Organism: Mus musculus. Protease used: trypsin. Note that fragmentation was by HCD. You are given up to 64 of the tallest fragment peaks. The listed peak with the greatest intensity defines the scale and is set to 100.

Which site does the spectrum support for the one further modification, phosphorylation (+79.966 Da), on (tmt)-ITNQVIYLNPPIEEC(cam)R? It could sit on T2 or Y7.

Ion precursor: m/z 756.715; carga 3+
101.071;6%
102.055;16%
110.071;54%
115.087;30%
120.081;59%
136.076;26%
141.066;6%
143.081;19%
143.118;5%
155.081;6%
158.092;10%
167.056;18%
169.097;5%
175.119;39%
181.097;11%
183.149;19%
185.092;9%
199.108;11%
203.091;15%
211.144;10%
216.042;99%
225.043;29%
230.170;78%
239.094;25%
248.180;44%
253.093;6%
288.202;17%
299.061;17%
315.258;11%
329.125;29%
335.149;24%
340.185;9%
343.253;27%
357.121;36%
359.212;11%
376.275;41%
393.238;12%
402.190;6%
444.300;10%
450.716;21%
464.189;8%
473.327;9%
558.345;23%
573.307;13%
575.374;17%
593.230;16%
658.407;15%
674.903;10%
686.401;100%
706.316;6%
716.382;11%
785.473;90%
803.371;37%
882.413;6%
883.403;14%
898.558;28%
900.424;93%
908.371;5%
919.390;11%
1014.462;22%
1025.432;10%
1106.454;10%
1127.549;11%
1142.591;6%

Assigned site Y7: (tmt)-ITNQVIY(ph)LNPPIEEC(cam)R. The site that agrees with b4 at 686.401, b5 at 785.473 and b6 at 898.558 is Y7 and not T2.

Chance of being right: 0.99
Annotation: 101.071 [immonium Q], 102.055 [immonium E], 136.076 [immonium Y], 158.092 [y1-17], 175.119 [y1], 183.149 [PI-28 internal], 211.144 [PI internal], 216.042 [immonium Y(ph)], 230.170 [intact tag], 315.258 [a1], 329.125 [IY(ph)-28 internal], 335.149 [y2], 340.185 [PIE internal], 343.253 [b1], 357.121 [IY(ph) internal], 402.190 [y6(2+)], 444.300 [b2], 450.716 [y7(2+)], 464.189 [y3], 558.345 [b3], 593.230 [y4], 658.407 [a4], 686.401 [b4], 706.316 [y5], 785.473 [b5], 803.371 [y6], 882.413 [y7-18], 883.403 [y7-17], 898.558 [b6], 900.424 [y7], 1014.462 [y8], 1127.549 [y9]